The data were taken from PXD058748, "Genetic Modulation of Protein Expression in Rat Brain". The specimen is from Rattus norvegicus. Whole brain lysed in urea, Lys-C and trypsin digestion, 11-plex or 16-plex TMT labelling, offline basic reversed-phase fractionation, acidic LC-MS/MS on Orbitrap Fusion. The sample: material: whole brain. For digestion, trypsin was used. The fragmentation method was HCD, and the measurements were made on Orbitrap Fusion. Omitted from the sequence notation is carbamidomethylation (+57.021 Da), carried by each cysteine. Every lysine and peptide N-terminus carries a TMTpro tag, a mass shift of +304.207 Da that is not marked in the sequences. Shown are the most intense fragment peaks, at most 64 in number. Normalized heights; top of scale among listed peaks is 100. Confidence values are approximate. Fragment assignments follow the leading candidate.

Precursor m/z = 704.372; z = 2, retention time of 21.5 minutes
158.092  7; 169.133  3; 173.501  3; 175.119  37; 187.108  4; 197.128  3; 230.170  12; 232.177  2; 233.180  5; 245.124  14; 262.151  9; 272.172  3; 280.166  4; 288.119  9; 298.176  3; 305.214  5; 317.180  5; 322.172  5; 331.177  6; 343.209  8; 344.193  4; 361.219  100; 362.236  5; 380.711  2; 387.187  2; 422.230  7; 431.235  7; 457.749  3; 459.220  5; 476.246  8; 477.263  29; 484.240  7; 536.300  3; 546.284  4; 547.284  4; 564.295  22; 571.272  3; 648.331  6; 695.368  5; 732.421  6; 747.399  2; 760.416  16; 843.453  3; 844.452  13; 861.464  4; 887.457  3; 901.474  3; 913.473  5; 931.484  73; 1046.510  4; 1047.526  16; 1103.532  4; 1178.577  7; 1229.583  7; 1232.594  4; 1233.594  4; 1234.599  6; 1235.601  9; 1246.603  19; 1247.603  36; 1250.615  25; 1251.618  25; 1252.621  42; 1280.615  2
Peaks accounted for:
* 175.119 = y_1
* 262.151 = y_2
* 361.219 = y_3
* 476.246 = y_4
* 547.284 = y_5
* 648.331 = y_6
* 747.399 = y_7
* 844.452 = y_8
* 931.484 = y_9
* 1046.510 = y_10
* 362.236 = b_1
* 477.263 = b_2
* 564.295 = b_3
* 760.416 = b_5
* 861.464 = b_6
* 1047.526 = b_8
* 158.092 = y_1-NH3
* 245.124 = y_2-NH3
* 343.209 = y_3-H2O
* 344.193 = y_3-NH3
* 459.220 = y_4-NH3
* 913.473 = y_9-H2O
* 546.284 = b_3-H2O
* 843.453 = b_6-H2O
* 536.300 = a_3
* 732.421 = a_5
* 695.368 = parent-H2O^2
* 169.133 = internal PV-CO
* 187.108 = internal VS
* 197.128 = internal PV
* 280.166 = internal PVT-H2O
* 288.119 = internal TAD
* 298.176 = internal PVT
* 387.187 = internal VTAD
* 484.240 = internal PVTAD
* 305.214 = cleaved tag
Interpretation: GDSPVTADVSR
Confidence in the match: 99%
Not ruled out: none in contention
PTMs: only the fixed ones; Monoisotopic mass: 1406.7326 Da; Explained intensity: 63%; Cleavages seen: 10 of 10; Protein's organism: Rattus norvegicus; Observed mass: 1406.729 Da; Residues the ladder does not order: none